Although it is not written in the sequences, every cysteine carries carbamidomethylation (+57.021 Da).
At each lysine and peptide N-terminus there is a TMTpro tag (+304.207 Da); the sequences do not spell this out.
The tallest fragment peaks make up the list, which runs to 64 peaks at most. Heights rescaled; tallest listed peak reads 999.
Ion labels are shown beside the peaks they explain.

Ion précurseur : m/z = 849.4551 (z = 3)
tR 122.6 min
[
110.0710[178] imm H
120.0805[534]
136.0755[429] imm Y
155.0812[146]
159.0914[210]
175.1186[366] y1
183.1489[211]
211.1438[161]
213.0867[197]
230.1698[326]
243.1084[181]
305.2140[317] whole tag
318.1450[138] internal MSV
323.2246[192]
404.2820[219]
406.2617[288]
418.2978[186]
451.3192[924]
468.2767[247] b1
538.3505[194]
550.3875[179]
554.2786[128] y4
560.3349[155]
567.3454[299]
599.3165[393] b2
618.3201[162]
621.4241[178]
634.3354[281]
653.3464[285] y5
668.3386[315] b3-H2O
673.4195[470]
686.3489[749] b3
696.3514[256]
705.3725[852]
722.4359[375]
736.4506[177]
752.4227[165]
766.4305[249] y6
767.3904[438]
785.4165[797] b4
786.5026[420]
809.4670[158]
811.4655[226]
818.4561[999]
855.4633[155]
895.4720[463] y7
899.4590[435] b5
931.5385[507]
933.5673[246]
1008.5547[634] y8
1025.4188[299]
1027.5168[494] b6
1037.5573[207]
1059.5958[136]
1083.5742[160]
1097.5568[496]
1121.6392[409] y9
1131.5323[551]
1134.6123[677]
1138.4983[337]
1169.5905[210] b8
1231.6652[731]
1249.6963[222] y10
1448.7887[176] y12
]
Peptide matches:
  YMSVNQAAQQLLEIVQNHR [99%]
Elemental formula: C104[13C]7H181N31[15N]2O33S; Monoisotopic mass: 2545.3396 Da; Explained intensity: 35%; Cleavages seen: 16 of 18; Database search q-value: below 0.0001; Protein match: Diphthine methyl ester synthase (Dph5, Q9CWQ0); Protein positions: 187-205; Measured neutral mass: 2545.343 Da; Order not shown by the fragments: Q16-H18
Another precursor seems to contribute: EAEALLQSMGLTTDSPIVPPPMSPSSK, charge 4, m/z 848.70; its peaks: 451.3192: y1, 538.3505: y2, 634.3354: b3, 705.3725: b4, 722.4359: y4, 809.4670: y5, 818.4561: b5, 931.5385: b6, 1037.5573: y7, 1059.5958: b7, 1134.6123: y8, 1231.6652: y9

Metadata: The origin of the sample is Mus musculus. The sample: material: chondrocytes; extract: total protein (unenriched); fraction: 09. enzyme=trypsin. Acquisition was done on Orbitrap Fusion Lumos.